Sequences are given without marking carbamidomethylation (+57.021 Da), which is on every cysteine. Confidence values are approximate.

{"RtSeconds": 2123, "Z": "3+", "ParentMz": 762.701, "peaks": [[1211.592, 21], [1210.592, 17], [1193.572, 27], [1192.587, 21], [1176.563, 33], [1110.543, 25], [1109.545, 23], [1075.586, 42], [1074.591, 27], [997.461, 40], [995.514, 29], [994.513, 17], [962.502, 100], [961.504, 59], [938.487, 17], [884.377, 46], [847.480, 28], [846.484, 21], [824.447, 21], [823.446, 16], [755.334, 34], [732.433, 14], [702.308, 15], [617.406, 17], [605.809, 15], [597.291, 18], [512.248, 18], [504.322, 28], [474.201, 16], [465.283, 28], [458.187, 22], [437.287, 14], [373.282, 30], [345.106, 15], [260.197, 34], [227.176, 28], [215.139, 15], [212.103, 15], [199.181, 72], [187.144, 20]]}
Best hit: VDVLDKFDDEILENEYSSR (very likely)
Chemical formula: C99H152N24O38
Intensity explained: 15%
Bond coverage: 5 of 18
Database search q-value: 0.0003
Order not shown by the fragments: V1-E10, N14-E15, Y16-R19
Ions assigned: 512.25 [y4]; 755.33 [y6]; 884.38 [y7]; 997.46 [y8]; 1110.54 [y9]
Apparently also in the isolation window: IITHPNFNGNTLDNDIMLIK (3+), giving 227.18 [b2]; 260.20 [y2]; 373.28 [y3]; 465.28 [b4]; 504.32 [y4]; 617.41 [y5]; 732.43 [y6]; 823.45 [b7]; 961.50 [y8]; 994.51 [b9]; 1074.59 [y9]

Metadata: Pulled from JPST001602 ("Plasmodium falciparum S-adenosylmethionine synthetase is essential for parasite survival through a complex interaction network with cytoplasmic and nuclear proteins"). Sample conditions: organism: Plasmodium falciparum; strain: NF54; extract: streptavidin pull-down of biotinylated proteins; method: nanoLC-MS/MS Orbitrap Exploris 480 DDA positive mode. Protein cleavage by trypsin. Note that fragmentation was by HCD.